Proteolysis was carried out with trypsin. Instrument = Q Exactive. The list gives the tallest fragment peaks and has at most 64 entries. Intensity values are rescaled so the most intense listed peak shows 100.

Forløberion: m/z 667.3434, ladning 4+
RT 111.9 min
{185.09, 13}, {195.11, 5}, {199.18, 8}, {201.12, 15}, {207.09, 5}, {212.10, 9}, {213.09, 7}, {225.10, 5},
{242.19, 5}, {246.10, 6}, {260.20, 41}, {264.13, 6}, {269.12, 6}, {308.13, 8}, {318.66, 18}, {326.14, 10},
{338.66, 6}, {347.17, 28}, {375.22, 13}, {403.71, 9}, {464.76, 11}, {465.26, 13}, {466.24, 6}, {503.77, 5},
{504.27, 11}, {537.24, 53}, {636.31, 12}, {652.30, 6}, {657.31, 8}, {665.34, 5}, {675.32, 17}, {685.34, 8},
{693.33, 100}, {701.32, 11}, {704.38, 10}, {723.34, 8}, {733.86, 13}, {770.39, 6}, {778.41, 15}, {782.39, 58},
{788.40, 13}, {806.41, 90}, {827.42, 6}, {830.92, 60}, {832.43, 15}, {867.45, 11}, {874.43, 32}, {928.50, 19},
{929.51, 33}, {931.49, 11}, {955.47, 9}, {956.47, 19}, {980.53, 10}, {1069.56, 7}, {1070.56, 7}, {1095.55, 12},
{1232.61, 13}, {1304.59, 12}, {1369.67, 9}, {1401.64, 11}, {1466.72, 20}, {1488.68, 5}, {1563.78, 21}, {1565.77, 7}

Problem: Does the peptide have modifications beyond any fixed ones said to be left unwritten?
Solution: No modification to report.

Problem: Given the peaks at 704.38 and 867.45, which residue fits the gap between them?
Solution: With a residue mass of 163.06, tyrosine (Y) matches the gap of 163.07.

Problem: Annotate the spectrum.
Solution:
y2 +LK 260.20
y3 +D 375.22
y4 +E 504.27
y6 +SI 704.38
y7 +Y 867.45
y8 +I 980.53
y9 +D 1095.55
y10 +H 1232.61
y11 +H 1369.67
y11++ 685.34
y12 +P 1466.72
y12++ 733.86
y13 +P 1563.78
y13++ 782.39
y14++ +P 830.92
y15++ +S 874.43
b2 +HS 225.10
b3 +T 326.14
b4++ +P 212.10
b5 +N 537.24
b5++ 269.12
b6 +V 636.31
b6++ 318.66
b7 +G 693.33
b7++ 347.17
b8 +L 806.41
b8++ 403.71
b10++ +IS 503.77
y2-H2O 242.19
b2-H2O 207.09
b3-H2O 308.13
b7-H2O 675.32
b7-NH3++ 338.66
b8-H2O 788.40
a7 665.34
a8 778.41
int(SP) 185.09
int(PP) 195.11
int(IS) 201.12

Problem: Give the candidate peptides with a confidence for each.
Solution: HSTPNVGLISPPPHHDIYSIEDLK (0.99)

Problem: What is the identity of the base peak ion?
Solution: m/z: 693.33 | Ion: b7 | Description: the first 7 residues (HSTPNVG), charge 1+